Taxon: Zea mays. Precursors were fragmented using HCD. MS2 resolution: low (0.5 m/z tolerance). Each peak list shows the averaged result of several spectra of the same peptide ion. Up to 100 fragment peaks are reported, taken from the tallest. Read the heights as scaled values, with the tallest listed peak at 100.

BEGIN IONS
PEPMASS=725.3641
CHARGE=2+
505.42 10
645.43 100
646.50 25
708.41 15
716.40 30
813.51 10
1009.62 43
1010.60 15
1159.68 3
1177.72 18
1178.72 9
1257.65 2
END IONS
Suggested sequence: EGRPVVS[Phospho]PGSTKR - 0.85
Residues whose order the peaks leave open: E1-S7, P8-R13
Peaks accounted for:
y6	645.43
y8-H3PO4	813.51
y10-H3PO4	1009.62
y10-H3PO4++	505.42
b12-H3PO4	1177.72
b12-H2O	1257.65
parent-H2O++	716.40
y6 13C	646.50
b12-H3PO4 13C	1178.72